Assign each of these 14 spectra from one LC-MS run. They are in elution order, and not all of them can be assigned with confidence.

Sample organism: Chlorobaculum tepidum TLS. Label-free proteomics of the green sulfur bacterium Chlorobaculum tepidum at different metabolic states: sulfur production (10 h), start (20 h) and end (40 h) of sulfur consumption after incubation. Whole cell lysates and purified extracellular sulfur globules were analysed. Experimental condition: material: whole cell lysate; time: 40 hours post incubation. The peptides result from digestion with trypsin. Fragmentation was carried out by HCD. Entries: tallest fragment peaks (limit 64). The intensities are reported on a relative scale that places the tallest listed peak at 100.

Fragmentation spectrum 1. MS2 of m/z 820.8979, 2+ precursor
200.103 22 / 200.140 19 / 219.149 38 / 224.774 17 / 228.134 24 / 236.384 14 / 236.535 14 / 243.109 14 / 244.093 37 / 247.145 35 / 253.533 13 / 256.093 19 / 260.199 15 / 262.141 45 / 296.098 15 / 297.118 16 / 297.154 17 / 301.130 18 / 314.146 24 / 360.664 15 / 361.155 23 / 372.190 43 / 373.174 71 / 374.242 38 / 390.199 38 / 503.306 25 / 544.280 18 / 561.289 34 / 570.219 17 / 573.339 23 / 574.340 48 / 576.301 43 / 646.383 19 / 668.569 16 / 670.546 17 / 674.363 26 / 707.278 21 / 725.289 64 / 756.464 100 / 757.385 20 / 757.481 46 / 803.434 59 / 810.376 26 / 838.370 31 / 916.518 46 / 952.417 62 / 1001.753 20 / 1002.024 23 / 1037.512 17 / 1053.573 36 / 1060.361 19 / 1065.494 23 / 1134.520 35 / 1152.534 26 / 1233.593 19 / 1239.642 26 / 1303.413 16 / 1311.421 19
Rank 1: DGTQGEHINLSVQDK
Estimated probability: 0.99
Could also be: nothing close
Formula: C67H109N21O27 | Mass error: +0.7 ppm | Species: Chlorobaculum tepidum
Fragment ions:
| m/z | ion |
|---|---|
| 262.14 | y2 +DK |
| 390.20 | y3 +Q |
| 576.30 | y5 +SV |
| 803.43 | y7 +NL |
| 916.52 | y8 +I |
| 1053.57 | y9 +H |
| 1239.64 | y11 +GE |
| 725.29 | b7 |
| 838.37 | b8 +I |
| 952.42 | b9 +N |
| 1065.49 | b10 +L |
| 1152.53 | b11 +S |
| 372.19 | y3-18 |
| 373.17 | y3-17 |
| 256.09 | b3-18 |
| 570.22 | b6-18 |
| 707.28 | b7-18 |
| 1134.52 | b11-18 |
| 1233.59 | b12-18 |
| 810.38 | a8 |
| 1037.51 | a10 |
| 200.14 | internal IN-28 |
| 228.13 | internal IN |
| 244.09 | internal QD |

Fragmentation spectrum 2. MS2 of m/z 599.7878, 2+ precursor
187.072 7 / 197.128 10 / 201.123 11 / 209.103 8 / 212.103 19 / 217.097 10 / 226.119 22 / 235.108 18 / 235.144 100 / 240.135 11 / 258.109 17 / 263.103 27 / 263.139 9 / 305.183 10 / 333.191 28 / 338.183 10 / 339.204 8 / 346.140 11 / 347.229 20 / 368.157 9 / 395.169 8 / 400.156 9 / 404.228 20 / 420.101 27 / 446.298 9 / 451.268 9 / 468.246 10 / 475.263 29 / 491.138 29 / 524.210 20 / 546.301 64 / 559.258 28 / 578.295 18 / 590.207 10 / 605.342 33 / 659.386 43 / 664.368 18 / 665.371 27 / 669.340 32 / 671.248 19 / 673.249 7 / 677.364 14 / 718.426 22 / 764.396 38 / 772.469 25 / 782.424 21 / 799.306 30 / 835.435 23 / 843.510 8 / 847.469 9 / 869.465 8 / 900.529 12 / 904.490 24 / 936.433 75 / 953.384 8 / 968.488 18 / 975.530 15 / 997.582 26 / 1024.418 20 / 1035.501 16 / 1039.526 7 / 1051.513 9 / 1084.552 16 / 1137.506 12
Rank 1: FDTASVSSAWK
Estimated probability: 0.99
Could also be: nothing close
Formula: C54H79N13O18 | Mass error: -4.6 ppm | Species: Chlorobaculum tepidum
Fragment ions:
| m/z | ion |
|---|---|
| 333.19 | y2 +WK |
| 404.23 | y3 +A |
| 578.30 | y5 +SS |
| 677.36 | y6 +V |
| 764.40 | y7 +S |
| 835.44 | y8 +A |
| 1051.51 | y10 +DT |
| 263.10 | b2 +FD |
| 346.14 | b3-18 |
| 235.11 | a2 |
Further peaks fit a co-eluting peptide: HAGEEM(ox)QPGALLAAAGTR, charge 3, m/z 599.30; its peaks: b2 209.10, b4 395.17, y5 475.26, b5 524.21, y6 546.30, y7 659.39, b6 671.25, y8 772.47, b7 799.31, y9 843.51, y10 900.53, b9 953.38, y11 997.58, b10 1024.42, b11 1137.51

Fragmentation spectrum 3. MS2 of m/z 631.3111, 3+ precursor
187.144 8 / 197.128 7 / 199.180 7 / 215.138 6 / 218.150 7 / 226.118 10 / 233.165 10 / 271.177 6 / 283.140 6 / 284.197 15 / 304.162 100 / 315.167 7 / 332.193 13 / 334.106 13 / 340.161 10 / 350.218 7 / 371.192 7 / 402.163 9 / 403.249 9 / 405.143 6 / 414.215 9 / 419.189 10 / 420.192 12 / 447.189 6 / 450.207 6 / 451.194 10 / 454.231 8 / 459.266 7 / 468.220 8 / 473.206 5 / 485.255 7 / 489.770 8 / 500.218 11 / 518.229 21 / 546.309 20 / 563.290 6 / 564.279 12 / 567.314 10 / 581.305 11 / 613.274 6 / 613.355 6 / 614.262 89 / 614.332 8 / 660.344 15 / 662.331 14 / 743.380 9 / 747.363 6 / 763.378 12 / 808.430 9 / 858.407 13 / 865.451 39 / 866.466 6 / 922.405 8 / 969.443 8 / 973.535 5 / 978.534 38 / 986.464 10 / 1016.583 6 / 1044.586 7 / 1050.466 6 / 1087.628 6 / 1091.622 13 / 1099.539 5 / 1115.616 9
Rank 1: QGGPQIFIQDM(ox)NSGQVR at M+1
Estimated probability: 0.90
Could also be: nothing close
Formula: C79H127N25O27S
Fragment ions:
| m/z | ion |
|---|---|
| 459.27 | y4 |
| 660.34 | y6 +NS |
| 922.41 | y8 +DM(ox) |
| 1050.47 | y9 +Q |
| 340.16 | b4 |
| 468.22 | b5 +Q |
| 581.31 | b6 +I |
| 743.38 | y7-64 |
| 858.41 | y8-64 |
| 986.46 | y9-64 |
| 450.21 | b5-18 |
| 451.19 | b5-17 |
| 563.29 | b6-18 |
| 564.28 | b6-17 |

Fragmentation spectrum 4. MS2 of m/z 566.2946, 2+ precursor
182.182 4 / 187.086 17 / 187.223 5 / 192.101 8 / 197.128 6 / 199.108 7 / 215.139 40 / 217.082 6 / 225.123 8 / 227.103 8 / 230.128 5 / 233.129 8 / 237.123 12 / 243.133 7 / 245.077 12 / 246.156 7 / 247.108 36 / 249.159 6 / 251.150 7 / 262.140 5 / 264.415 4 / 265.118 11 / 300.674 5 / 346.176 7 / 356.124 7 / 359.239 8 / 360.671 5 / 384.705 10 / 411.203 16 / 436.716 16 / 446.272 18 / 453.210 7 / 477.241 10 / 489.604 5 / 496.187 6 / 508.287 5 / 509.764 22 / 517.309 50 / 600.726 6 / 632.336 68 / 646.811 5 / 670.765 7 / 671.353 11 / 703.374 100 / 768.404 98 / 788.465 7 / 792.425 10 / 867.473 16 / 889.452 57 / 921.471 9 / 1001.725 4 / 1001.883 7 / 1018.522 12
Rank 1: ELWADASIAR
Estimated probability: 0.99
Could also be: nothing close
Formula: C50H78N14O16 | Mass error: +2.3 ppm | Species: Chlorobaculum tepidum
Fragment ions:
| m/z | ion |
|---|---|
| 246.16 | y2 +AR |
| 359.24 | y3 +I |
| 446.27 | y4 +S |
| 517.31 | y5 +A |
| 632.34 | y6 +D |
| 703.37 | y7 +A |
| 889.45 | y8 +W |
| 243.13 | b2 +EL |
| 436.72 | y8-17^2+ |
| 225.12 | b2-18 |
| 411.20 | b3-18 |
| 215.14 | a2 |
Further peaks fit a co-eluting peptide: YTVPYGLYR, charge 2, m/z 566.30; its peaks: b2 265.12, y4 508.29, y5 671.35, y6 768.40, y7 867.47

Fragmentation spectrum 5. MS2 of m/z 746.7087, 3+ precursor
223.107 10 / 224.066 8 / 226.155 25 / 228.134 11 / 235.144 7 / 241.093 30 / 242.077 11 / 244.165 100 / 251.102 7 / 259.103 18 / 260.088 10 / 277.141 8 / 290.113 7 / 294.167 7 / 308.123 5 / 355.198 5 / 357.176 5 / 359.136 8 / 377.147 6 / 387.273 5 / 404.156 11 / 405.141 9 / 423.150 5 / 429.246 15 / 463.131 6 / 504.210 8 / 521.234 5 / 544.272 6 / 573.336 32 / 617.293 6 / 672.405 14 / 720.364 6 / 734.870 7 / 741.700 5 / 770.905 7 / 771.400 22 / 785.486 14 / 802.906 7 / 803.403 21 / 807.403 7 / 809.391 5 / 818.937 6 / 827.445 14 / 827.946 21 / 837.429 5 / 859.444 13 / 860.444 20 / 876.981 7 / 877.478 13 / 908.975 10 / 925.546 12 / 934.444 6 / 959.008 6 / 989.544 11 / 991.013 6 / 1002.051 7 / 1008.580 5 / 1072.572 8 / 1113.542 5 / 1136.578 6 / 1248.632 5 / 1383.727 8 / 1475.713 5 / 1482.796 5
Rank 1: NGSYVLHRPLFM(ox)YTNGQPK
Estimated probability: 0.90
Could also be: nothing close
Formula: C101H152N28O28S | Mass error: -0.4 ppm | Species: Chlorobaculum tepidum
Fragment ions:
| m/z | ion |
|---|---|
| 244.17 | y2 +PK |
| 429.25 | y4 +GQ |
| 807.40 | y7 +YTN |
| 802.91 | y13^2+ |
| 859.44 | y14^2+ +L |
| 908.98 | y15^2+ +V |
| 259.10 | b3 +NGS |
| 521.23 | b5 +YV |
| 226.16 | y2-18 |
| 355.20 | y3-17 |
| 770.91 | y13-64^2+ |
| 827.45 | y14-64^2+ |
| 876.98 | y15-64^2+ |
| 241.09 | b3-18 |
| 242.08 | b3-17 |
| 404.16 | b4-18 |
| 405.14 | b4-17 |
| 504.21 | b5-17 |
| 617.29 | b6-17 |
| 290.11 | internal GSY-18 |
| 308.12 | internal GSY |
| 827.95 | y14-64^2+ isotope |
| 877.48 | y15-64^2+ isotope |

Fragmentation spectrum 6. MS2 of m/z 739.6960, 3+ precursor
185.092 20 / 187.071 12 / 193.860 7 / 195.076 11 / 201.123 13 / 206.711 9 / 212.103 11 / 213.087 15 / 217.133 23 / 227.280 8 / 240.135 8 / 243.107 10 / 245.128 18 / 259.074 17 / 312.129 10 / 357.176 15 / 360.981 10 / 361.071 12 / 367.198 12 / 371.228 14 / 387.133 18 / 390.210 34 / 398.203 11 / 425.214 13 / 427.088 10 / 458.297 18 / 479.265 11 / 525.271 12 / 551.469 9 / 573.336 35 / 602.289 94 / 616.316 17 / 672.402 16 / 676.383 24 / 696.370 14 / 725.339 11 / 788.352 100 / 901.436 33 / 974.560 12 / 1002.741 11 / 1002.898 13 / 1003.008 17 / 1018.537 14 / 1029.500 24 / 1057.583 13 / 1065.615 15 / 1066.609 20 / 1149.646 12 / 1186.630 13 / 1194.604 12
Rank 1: GANSLVVTAVEM(ox)QLGEPDASGR
Estimated probability: 0.90
Could also be: nothing close
Formula: C91H153N27O35S | Mass error: -3.7 ppm | Species: Chlorobaculum tepidum
Fragment ions:
| m/z | ion |
|---|---|
| 390.21 | y4 |
| 602.29 | y6 +PD |
| 788.35 | y8 +GE |
| 901.44 | y9 +L |
| 1029.50 | y10 +Q |
| 243.11 | b3 +GAN |
| 312.13 | b4-18 |
| 425.21 | b5-18 |
| 525.27 | b6-17 |
| 371.23 | internal VVTA |

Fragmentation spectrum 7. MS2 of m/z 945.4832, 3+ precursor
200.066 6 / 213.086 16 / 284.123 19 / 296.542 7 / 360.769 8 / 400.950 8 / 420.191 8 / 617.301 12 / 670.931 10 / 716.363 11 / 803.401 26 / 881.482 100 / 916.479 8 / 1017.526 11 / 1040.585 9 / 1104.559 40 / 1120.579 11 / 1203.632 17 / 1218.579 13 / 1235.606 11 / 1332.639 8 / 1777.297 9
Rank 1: QLSQQHGLEVDPDALVSTLSVGEQQR
Estimated probability: 0.90
Could also be: nothing close
Formula: C119H196N36O44 | Mass error: +2.5 ppm | Species: Chlorobaculum tepidum
Fragment ions:
| m/z | ion |
|---|---|
| 617.30 | y5 |
| 716.36 | y6 +V |
| 803.40 | y7 +S |
| 916.48 | y8 +L |
| 1017.53 | y9 +T |
| 1104.56 | y10 +S |
| 1203.63 | y11 +V |
| 1120.58 | b10 |
| 1235.61 | b11 +D |
| 1332.64 | b12 +P |
| 1218.58 | b11-17 |
| 213.09 | internal DP |
| 284.12 | internal PDA |

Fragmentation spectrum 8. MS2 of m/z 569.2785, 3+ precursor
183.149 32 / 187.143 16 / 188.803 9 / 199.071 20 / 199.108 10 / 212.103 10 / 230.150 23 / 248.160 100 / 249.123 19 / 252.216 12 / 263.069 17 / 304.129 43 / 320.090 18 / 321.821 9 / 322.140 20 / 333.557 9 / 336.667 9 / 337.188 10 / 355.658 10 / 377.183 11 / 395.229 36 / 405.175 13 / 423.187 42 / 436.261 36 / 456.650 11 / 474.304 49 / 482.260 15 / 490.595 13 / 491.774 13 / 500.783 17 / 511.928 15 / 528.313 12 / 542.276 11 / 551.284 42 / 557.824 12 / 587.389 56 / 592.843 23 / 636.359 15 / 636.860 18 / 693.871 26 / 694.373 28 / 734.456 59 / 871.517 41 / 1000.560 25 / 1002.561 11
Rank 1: GDM(ox)DSALEHFISVLR
Estimated probability: 0.99
Could also be: nothing close
Formula: C73H116N20O25S | Mass error: -0.3 ppm | Species: Chlorobaculum tepidum
Fragment ions:
| m/z | ion |
|---|---|
| 474.30 | y4 |
| 587.39 | y5 +I |
| 734.46 | y6 +F |
| 871.52 | y7 +H |
| 436.26 | y7^2+ |
| 1000.56 | y8 +E |
| 500.78 | y8^2+ |
| 592.84 | y10^2+ +AL |
| 636.36 | y11^2+ +S |
| 693.87 | y12^2+ +D |
| 511.93 | y13^3+ +M(ox) |
| 320.09 | b3 +GDM(ox) |
| 491.77 | y8-18^2+ |
| 636.86 | y11^2+ isotope |
| 694.37 | y12^2+ isotope |

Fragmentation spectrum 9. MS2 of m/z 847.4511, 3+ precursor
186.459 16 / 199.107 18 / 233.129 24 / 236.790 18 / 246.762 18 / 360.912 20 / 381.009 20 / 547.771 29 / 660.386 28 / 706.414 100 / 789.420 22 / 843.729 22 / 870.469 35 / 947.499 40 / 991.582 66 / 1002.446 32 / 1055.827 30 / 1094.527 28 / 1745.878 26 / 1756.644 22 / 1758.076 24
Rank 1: NPLHVVESAM(ox)VGADIATIPYSVIK
Estimated probability: 0.90
Could also be: nothing close
Formula: C114H186N28O35S | Mass error: -1.6 ppm | Species: Chlorobaculum tepidum
Fragment ions:
| m/z | ion |
|---|---|
| 706.41 | y6 |
| 991.58 | y9 +ATI |
| 660.39 | b6 |
| 789.42 | b7 +E |
| 947.50 | b9 +SA |
| 1094.53 | b10 +M(ox) |
| 547.77 | b10^2+ |

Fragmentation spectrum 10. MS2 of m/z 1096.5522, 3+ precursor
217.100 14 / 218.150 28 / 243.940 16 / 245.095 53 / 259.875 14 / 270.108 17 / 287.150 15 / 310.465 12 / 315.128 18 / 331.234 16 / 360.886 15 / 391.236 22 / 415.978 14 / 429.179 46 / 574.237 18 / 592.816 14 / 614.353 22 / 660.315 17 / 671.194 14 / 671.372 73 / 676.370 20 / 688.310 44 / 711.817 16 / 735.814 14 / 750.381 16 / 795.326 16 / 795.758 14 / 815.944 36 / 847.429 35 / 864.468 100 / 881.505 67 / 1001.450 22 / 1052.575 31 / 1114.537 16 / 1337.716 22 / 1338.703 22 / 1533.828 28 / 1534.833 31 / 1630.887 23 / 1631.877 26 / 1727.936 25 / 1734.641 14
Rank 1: QWYNIQADLPSPM(ox)PPPVGLDGNPIGPDALAK
Estimated probability: 0.90
Could also be: nothing close
Formula: C149H227N37O45S | Mass error: +0.5 ppm | Species: Chlorobaculum tepidum
Fragment ions:
| m/z | ion |
|---|---|
| 218.15 | y2 +AK |
| 331.23 | y3 +L |
| 614.35 | y6 +PDA |
| 671.37 | y7 +G |
| 881.51 | y9 +PI |
| 1052.58 | y11 +GN |
| 1337.72 | y14 +GLD |
| 1533.83 | y16 +PV |
| 1630.89 | y17 +P |
| 815.94 | y17^2+ |
| 1727.94 | y18 +P |
| 864.47 | y18^2+ |
| 574.24 | b4-18 |
| 688.31 | b5-17 |
| 1001.45 | b8-18 |
| 1114.54 | b9-18 |
| 287.15 | a2 |
| 217.10 | internal PM(ox)-28 |
| 245.10 | internal PM(ox) |
| 270.11 | internal GPD |
| 315.13 | internal QAD |
| 391.24 | internal PPPV |
| 429.18 | internal PSPM(ox) |
| 1534.83 | y16 isotope |
| 1631.88 | y17 isotope |

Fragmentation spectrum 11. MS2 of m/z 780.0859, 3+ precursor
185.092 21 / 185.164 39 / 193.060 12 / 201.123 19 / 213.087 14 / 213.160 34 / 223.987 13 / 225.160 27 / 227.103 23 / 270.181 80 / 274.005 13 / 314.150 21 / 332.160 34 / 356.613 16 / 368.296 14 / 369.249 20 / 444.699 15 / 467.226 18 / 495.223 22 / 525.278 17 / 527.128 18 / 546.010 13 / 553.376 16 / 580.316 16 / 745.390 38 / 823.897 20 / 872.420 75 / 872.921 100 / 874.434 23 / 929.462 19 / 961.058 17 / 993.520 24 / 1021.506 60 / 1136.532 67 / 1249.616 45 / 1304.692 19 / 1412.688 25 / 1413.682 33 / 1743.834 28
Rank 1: IGVIVLPSFYLDFEGERQQK
Estimated probability: 0.90
Could also be: nothing close
Formula: C109H168N26O31 | Mass error: -0.4 ppm | Species: Chlorobaculum tepidum
Fragment ions:
| m/z | ion |
|---|---|
| 745.39 | y6 |
| 874.43 | y7 +E |
| 1021.51 | y8 +F |
| 1136.53 | y9 +D |
| 1249.62 | y10 +L |
| 1412.69 | y11 +Y |
| 823.90 | y13^2+ +SF |
| 1743.83 | y14 +P |
| 872.42 | y14^2+ |
| 270.18 | b3 +IGV |
| 185.09 | internal PS |
| 185.16 | internal VI-28 |
| 213.16 | internal VI |
| 314.15 | internal PSF-18 |
| 332.16 | internal PSF |
| 369.25 | internal GVIV |
| 495.22 | internal PSFY |
| 872.92 | y14^2+ isotope |
| 1413.68 | y11 isotope |

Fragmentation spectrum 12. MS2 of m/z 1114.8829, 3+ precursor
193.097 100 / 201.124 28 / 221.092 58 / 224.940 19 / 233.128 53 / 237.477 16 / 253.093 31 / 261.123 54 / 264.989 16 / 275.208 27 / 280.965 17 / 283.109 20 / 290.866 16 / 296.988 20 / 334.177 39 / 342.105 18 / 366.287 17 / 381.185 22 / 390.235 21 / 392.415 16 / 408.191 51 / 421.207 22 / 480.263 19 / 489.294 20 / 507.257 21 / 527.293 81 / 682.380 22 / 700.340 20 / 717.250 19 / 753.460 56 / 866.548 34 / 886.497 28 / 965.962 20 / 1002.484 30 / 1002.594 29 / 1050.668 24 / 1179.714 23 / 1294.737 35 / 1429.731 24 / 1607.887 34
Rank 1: GYLSPYFVTNSETM(ox)EAELDEALILIHDKK
Estimated probability: 0.90
Could also be: nothing close
Formula: C150H232N34O50S | Mass error: -3.2 ppm | Species: Chlorobaculum tepidum
Fragment ions:
| m/z | ion |
|---|---|
| 275.21 | y2 +KK |
| 390.24 | y3 +D |
| 527.29 | y4 +H |
| 753.46 | y6 +LI |
| 866.55 | y7 +I |
| 1050.67 | y9 +AL |
| 1179.71 | y10 +E |
| 1294.74 | y11 +D |
| 1607.89 | y14 +AEL |
| 221.09 | b2 +GY |
| 334.18 | b3 +L |
| 421.21 | b4 +S |
| 193.10 | a2 |
| 201.12 | internal LS |
| 233.13 | internal PY-28 |
| 253.09 | internal HD |
| 261.12 | internal PY |
| 381.19 | internal HDK |
| 408.19 | internal PYF |
| 507.26 | internal PYFV |

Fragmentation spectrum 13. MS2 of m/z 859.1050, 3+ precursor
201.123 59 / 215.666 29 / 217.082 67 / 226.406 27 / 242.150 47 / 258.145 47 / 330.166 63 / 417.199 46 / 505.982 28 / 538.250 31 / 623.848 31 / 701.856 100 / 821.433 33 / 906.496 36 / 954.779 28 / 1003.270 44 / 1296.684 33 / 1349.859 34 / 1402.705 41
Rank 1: TVSELLQSLSDPSM(ox)LHALVFDEK
Estimated probability: 0.60
Could also be: nothing close
Fragment ions:
| m/z | ion |
|---|---|
| 538.25 | y4 |
| 821.43 | y7 +ALV |
| 1402.71 | y12 |
| 701.86 | y12^2+ |
| 201.12 | b2 +TV |
| 417.20 | b4 +SE |
| 258.15 | y2-18 |
| 217.08 | internal SE |
| 242.15 | internal LQ |
| 330.17 | internal SEL |

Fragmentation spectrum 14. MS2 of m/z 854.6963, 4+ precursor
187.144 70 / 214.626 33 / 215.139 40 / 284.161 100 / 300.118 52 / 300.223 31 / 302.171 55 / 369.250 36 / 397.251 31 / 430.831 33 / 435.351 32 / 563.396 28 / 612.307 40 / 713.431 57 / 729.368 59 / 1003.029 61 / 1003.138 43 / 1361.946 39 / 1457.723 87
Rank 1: TLSIPDSLIETYWNLLVPHHSGNDKPIAER
Estimated probability: 0.60
Could also be: nothing close
Fragment ions:
| m/z | ion |
|---|---|
| 713.43 | y6 |
| 612.31 | y11^2+ |
| 1457.72 | y13 +PH |
| 729.37 | y13^2+ |
| 215.14 | b2 +TL |
| 302.17 | b3 +S |
| 284.16 | b3-18 |
| 187.14 | a2 |
| 300.12 | internal PDS |